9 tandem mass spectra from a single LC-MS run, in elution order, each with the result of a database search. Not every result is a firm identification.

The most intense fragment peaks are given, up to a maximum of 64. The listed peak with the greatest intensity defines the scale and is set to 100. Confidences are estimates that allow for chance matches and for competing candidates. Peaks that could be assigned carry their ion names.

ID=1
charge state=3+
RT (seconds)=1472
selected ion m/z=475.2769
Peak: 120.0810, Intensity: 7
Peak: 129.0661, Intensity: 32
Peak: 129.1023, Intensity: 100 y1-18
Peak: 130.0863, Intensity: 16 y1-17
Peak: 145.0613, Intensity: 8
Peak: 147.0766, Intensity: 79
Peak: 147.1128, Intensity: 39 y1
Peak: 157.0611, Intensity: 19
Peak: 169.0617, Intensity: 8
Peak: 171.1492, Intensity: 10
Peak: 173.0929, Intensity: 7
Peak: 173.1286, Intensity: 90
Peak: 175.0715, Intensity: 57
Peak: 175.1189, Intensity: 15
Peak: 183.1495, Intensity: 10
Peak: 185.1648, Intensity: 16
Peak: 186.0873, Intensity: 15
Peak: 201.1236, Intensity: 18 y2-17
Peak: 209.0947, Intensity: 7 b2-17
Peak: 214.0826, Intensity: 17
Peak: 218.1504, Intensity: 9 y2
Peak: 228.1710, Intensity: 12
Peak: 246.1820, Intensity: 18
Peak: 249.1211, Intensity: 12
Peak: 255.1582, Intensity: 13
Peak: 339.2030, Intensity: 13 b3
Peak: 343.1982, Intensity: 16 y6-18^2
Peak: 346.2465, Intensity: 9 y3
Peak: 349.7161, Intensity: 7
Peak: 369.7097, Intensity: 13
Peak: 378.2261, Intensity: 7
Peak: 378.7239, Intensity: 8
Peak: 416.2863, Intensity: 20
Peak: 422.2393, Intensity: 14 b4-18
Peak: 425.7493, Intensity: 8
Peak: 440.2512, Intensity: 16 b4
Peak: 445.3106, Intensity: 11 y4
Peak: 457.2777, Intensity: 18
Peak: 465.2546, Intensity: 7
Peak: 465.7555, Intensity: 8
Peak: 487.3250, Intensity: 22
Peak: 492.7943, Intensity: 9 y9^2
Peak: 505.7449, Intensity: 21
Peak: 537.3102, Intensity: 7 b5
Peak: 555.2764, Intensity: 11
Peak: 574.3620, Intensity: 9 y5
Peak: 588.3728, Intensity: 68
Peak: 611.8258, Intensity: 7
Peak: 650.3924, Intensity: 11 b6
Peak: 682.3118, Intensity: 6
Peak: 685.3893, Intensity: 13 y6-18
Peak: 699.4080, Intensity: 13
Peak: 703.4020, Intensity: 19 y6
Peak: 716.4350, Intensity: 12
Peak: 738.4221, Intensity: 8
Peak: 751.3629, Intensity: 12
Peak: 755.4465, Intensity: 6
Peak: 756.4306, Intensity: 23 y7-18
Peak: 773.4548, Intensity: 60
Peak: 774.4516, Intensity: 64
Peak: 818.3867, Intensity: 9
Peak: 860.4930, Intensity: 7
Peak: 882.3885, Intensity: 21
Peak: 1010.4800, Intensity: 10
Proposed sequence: N[-17.0265]KITPLAEEVKAK, probability 75%

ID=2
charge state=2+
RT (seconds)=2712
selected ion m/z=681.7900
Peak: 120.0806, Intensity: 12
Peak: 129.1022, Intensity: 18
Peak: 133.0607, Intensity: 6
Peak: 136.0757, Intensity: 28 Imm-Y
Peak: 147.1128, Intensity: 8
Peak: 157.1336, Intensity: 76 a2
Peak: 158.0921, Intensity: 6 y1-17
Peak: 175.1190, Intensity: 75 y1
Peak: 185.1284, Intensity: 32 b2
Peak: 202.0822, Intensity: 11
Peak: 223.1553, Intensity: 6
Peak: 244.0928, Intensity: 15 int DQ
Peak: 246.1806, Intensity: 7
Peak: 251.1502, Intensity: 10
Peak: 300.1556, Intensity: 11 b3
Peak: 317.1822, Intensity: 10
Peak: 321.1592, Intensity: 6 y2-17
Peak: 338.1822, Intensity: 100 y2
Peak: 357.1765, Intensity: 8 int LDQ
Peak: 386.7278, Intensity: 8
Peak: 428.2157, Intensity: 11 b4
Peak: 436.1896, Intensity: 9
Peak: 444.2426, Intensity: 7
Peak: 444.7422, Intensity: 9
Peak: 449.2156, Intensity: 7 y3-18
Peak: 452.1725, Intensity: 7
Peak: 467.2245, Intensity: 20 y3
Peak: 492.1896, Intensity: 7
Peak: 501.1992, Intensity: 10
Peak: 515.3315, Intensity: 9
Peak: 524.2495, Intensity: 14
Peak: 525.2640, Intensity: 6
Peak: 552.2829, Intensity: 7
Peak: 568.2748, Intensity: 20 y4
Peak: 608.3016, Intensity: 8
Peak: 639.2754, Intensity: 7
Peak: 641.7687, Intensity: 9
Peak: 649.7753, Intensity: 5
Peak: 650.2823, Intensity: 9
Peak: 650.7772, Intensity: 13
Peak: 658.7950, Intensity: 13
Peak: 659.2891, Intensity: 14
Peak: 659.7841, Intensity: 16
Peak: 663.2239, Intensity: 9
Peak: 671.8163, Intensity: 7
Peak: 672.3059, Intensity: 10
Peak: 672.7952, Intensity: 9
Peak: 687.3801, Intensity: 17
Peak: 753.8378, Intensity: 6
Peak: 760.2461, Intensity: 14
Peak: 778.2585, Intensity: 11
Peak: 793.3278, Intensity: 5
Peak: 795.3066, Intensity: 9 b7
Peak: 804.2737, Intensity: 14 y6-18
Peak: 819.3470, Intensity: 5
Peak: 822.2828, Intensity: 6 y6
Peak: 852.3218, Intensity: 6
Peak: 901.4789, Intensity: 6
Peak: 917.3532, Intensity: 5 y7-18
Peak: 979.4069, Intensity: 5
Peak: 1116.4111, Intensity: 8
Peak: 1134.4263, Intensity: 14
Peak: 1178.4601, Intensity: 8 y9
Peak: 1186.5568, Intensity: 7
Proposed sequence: ALDQLDDTEYR, carrying an aluminium ion in place of three protons (+23.958 Da) at an undetermined site, probability 90%

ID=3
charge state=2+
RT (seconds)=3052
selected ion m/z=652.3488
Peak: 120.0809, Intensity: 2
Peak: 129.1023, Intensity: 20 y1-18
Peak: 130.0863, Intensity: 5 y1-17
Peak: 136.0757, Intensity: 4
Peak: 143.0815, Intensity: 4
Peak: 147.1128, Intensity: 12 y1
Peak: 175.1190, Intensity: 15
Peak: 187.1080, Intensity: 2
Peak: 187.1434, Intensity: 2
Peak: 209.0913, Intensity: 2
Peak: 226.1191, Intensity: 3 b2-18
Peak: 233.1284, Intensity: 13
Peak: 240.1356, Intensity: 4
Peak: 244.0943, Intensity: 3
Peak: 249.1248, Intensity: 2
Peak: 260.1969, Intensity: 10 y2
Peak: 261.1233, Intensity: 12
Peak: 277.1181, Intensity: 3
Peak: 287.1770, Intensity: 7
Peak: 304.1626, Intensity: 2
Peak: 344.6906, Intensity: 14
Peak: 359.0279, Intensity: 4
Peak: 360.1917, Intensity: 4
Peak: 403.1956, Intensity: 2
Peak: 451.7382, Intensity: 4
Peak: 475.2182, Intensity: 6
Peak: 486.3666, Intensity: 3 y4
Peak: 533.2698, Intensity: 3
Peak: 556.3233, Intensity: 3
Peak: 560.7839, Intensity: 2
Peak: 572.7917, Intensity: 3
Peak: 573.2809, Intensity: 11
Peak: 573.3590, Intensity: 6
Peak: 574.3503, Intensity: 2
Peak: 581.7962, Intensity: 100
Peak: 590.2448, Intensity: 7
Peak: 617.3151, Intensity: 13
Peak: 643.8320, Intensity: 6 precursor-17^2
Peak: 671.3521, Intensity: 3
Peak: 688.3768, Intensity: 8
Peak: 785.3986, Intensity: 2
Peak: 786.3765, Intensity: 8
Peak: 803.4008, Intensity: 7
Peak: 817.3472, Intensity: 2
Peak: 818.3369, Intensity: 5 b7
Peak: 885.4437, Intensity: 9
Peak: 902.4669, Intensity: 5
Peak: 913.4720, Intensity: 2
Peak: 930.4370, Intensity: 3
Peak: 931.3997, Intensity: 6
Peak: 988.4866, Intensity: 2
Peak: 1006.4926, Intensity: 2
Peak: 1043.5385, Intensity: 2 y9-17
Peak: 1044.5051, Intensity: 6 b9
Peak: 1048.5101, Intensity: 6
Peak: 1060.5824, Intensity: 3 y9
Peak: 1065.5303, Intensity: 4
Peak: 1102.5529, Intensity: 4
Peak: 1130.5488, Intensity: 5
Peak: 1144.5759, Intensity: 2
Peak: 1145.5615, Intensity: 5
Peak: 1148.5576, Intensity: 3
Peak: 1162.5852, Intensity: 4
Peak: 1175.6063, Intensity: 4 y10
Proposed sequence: KDQQ[+0.9840]MADLILK, probability 45%; or KDQ[+0.9840]QMADLILK, probability 25%
The doubt is over which residue is modified.

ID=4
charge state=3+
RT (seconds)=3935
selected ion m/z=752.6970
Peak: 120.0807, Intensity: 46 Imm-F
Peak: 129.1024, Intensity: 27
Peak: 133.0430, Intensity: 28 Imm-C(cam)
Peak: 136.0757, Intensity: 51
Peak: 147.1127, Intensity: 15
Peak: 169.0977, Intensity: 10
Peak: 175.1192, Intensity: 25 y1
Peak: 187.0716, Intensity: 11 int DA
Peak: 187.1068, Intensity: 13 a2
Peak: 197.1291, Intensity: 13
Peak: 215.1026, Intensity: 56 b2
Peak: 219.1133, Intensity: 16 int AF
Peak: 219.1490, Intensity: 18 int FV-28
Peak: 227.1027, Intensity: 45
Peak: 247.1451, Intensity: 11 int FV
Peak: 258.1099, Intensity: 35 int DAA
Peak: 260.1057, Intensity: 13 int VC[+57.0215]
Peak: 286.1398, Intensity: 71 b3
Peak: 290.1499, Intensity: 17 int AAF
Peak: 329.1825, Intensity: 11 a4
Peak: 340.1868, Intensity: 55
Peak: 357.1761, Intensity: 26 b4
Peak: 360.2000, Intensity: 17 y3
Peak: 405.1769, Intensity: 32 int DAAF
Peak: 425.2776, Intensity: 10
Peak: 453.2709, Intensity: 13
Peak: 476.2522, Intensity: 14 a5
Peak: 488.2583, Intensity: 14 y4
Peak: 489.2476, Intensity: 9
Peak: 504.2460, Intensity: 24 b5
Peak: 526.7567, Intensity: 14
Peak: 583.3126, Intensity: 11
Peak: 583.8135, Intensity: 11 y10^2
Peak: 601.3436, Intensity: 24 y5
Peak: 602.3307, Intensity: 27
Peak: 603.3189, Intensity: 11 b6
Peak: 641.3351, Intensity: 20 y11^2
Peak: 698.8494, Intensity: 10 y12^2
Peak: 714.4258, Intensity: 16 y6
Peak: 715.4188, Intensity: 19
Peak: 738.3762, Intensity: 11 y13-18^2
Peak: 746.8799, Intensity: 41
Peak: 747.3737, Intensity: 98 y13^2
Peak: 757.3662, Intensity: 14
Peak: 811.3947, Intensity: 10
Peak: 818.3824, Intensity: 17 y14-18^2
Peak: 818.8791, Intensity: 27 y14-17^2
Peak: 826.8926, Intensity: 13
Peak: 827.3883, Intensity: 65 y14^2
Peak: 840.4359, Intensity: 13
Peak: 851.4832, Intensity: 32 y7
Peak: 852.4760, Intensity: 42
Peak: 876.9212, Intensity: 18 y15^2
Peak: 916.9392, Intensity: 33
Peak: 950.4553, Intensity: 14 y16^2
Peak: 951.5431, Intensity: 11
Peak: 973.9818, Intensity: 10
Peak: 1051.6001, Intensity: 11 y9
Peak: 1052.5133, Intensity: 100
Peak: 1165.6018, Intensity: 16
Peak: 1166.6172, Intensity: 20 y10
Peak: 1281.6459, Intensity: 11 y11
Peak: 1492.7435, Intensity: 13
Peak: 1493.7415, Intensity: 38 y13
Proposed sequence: VDAAFVC[+57.0215]PDDN[+0.9840]TVHIIQGQR, probability 85%; or VDAAFVC[+57.0215]PDDNTVHIIQ[+0.9840]GQR, probability 5%
The doubt is over which residue is modified.

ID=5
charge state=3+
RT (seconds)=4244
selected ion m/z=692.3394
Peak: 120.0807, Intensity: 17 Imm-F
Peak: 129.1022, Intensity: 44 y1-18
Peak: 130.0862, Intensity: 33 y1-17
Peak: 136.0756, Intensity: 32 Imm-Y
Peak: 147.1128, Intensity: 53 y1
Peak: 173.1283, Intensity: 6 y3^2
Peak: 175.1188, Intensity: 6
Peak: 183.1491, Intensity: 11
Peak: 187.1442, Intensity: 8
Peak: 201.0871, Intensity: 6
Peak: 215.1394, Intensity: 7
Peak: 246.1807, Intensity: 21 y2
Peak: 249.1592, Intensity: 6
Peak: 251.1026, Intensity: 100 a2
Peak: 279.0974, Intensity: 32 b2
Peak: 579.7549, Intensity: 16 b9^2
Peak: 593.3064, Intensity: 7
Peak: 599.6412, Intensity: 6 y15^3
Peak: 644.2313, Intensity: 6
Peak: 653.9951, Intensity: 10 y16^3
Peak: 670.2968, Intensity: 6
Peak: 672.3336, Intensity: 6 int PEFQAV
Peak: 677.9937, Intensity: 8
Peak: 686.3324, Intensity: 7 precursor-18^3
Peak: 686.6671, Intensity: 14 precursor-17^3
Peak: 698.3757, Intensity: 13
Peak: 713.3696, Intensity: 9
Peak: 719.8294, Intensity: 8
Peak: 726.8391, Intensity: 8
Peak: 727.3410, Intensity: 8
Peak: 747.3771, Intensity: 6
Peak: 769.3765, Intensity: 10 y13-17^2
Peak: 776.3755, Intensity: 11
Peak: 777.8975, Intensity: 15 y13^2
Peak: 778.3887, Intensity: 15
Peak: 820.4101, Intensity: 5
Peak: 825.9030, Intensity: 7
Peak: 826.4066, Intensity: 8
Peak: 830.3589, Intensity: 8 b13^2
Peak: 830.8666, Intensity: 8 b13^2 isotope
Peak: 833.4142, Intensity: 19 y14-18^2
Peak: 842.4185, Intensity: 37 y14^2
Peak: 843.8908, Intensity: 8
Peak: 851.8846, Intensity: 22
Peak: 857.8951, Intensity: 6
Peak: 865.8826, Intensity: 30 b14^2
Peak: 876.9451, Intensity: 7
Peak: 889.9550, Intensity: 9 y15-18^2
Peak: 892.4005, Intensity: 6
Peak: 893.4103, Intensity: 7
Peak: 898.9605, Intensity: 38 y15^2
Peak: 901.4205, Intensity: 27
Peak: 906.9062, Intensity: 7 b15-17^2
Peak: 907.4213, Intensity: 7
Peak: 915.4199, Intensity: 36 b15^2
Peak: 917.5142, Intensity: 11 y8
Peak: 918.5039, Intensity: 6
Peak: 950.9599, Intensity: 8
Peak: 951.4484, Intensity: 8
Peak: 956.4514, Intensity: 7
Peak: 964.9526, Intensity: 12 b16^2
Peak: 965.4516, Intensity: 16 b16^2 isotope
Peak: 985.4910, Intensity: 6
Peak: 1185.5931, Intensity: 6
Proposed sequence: DYIEELQTKPEFQAVVK + a calcium ion in place of two protons (+37.947 Da) (site open), probability 90%

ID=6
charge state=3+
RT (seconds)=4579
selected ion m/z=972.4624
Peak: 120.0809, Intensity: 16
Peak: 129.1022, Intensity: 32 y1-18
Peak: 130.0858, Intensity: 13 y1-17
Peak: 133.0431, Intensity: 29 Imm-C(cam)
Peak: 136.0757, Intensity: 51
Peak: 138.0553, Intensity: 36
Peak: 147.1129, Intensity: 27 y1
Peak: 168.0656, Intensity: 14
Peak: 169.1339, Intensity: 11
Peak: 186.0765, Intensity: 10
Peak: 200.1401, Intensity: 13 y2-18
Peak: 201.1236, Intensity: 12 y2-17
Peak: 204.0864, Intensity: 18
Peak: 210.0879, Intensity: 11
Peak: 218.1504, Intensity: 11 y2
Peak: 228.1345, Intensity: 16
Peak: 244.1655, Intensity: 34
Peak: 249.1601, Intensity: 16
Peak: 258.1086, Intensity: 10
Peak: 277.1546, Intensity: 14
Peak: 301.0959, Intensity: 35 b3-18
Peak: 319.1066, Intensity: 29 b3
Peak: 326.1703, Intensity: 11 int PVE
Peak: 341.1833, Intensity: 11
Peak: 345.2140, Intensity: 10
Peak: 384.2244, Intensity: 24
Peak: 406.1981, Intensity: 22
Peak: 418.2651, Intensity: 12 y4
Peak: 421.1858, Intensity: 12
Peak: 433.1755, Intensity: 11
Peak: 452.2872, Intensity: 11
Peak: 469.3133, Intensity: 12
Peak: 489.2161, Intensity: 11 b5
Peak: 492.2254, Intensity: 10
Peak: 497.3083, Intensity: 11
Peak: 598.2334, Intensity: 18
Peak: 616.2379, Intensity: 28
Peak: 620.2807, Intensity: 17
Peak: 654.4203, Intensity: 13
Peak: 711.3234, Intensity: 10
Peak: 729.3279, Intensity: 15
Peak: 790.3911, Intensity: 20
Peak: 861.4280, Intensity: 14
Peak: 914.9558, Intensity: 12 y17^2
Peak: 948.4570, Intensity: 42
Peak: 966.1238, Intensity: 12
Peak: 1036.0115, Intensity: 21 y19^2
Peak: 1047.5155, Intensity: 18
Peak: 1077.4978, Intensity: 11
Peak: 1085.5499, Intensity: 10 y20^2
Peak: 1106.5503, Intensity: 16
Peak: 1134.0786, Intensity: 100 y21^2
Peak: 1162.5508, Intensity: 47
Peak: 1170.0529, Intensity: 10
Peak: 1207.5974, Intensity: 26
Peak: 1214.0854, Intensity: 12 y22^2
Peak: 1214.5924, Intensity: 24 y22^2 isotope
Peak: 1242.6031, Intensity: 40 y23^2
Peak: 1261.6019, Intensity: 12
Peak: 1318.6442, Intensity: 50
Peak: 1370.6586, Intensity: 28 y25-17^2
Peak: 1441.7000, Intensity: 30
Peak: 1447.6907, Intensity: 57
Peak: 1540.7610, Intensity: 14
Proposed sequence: ASC[+57.0215]LGC[+57.0215]PVEIDDN[-17.0265]SEDLRSPLSVSIAK, probability 30%

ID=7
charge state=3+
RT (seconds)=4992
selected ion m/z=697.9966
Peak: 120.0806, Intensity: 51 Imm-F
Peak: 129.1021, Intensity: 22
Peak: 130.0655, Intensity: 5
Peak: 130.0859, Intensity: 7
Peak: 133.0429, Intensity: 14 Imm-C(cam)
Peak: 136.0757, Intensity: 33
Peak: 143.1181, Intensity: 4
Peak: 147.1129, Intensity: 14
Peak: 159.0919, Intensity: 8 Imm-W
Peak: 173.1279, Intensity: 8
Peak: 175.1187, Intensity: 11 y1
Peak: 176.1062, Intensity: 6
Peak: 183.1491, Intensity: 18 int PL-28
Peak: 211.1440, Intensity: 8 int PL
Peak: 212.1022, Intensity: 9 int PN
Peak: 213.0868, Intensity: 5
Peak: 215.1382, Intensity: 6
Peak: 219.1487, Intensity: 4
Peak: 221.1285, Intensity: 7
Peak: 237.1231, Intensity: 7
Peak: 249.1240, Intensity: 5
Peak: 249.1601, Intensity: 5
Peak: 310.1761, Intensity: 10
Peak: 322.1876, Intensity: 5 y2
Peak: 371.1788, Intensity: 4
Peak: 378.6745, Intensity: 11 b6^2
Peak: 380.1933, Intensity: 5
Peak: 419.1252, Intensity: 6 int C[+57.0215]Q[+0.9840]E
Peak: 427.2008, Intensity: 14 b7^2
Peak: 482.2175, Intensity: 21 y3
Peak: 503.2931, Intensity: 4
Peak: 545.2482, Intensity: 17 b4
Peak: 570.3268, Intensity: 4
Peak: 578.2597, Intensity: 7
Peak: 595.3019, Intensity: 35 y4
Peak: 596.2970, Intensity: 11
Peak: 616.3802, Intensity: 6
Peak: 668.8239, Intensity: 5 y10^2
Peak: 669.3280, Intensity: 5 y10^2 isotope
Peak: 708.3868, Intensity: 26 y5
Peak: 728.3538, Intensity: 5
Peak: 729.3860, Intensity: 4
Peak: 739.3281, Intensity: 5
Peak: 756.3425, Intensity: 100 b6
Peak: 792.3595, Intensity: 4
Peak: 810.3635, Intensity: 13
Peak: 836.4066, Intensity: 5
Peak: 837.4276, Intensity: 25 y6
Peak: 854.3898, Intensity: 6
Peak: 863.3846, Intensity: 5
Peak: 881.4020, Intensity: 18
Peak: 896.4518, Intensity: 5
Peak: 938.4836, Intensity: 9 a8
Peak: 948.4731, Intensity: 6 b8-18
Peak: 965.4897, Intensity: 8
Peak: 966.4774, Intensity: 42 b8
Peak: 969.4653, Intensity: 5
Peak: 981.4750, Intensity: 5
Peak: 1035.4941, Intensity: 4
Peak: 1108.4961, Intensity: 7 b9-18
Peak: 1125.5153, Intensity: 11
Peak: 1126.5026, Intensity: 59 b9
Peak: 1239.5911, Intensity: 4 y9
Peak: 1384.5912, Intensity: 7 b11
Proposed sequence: DRWSPNPLC[+57.0215]Q[+0.9840]EIIC[+57.0215]FR, probability 98%

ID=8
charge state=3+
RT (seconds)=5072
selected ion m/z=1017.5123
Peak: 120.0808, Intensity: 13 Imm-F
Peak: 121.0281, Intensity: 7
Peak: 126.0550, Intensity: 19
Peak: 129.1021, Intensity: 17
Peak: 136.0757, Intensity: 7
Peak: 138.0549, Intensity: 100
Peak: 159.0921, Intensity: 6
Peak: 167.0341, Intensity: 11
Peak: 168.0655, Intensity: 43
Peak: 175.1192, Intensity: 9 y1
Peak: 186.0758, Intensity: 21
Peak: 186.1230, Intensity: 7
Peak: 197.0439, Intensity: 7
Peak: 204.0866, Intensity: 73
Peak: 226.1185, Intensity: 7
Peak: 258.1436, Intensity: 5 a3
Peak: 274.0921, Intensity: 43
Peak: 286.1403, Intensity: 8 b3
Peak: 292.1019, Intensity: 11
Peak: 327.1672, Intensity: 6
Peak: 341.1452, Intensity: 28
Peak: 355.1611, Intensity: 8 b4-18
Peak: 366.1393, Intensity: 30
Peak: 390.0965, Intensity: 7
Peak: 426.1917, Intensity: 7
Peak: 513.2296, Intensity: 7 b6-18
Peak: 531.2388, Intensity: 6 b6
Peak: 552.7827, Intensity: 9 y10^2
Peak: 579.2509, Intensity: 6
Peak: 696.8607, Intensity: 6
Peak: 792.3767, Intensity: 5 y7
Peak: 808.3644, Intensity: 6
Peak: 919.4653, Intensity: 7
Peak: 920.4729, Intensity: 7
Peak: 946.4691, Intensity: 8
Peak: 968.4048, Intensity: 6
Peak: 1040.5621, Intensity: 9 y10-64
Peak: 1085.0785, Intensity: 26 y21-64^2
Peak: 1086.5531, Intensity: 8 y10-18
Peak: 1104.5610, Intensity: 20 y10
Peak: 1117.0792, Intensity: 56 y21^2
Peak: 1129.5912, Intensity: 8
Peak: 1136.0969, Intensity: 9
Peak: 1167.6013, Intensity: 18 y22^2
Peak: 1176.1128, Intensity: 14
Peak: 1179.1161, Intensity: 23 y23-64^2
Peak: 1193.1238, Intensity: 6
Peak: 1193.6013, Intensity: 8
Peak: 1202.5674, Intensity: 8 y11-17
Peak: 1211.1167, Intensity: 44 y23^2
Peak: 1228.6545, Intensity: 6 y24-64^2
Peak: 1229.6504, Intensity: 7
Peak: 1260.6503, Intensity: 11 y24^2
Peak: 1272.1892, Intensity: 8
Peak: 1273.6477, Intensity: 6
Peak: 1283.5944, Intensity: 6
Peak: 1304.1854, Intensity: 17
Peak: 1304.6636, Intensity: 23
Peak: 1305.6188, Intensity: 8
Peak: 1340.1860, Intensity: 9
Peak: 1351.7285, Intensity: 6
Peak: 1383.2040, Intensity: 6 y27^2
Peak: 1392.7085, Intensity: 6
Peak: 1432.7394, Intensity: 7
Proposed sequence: DGISASVSTPSTGFLGLQLN[+0.9840]GRVPSQM[+15.9949]SAR, probability 85%

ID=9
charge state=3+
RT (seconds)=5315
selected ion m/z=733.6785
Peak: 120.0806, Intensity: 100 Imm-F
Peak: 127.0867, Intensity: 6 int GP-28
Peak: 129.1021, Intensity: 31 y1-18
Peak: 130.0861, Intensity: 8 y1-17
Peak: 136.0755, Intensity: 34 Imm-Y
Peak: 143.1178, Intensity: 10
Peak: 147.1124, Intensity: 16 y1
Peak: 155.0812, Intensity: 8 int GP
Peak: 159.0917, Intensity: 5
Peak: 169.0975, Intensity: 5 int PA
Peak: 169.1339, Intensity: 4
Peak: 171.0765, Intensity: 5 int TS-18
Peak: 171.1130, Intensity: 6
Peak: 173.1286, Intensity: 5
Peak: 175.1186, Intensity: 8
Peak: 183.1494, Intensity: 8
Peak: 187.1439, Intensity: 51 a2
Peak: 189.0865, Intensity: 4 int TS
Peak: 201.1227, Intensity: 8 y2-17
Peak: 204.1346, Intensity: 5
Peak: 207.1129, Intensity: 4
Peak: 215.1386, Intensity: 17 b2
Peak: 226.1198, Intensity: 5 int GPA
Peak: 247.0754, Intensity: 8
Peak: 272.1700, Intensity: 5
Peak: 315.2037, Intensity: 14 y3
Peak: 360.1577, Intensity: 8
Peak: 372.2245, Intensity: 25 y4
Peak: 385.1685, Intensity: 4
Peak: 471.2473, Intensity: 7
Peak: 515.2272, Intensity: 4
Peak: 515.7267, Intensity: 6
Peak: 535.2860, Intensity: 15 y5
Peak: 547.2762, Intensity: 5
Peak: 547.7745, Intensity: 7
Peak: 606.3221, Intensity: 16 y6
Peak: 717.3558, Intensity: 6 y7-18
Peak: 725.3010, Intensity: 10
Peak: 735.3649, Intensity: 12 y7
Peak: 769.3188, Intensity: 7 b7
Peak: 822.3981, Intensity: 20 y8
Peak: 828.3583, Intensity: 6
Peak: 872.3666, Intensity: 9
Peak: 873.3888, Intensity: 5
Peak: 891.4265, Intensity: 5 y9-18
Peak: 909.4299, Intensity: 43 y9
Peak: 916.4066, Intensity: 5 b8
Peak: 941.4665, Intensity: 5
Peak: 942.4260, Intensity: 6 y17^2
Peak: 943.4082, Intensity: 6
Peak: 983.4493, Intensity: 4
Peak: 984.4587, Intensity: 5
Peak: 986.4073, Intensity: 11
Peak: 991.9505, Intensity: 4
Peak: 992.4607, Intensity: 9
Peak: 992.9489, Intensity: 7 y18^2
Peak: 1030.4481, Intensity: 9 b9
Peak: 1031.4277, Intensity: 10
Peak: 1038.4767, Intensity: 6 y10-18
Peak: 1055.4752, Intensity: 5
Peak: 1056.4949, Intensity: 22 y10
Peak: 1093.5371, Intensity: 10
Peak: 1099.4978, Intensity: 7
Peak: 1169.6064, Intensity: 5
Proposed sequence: TLTSVQDFNLFSSEAYGPAK and an aluminium ion in place of three protons (+23.958 Da), position not fixed by the fragments, probability 90%

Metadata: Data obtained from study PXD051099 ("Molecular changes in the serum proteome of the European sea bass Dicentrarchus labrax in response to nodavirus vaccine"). Sample origin: Dicentrarchus labrax. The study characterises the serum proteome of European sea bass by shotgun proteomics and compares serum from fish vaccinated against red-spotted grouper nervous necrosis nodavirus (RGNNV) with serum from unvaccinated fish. The peptides result from digestion with trypsin. Instrument = Orbitrap Exploris 480.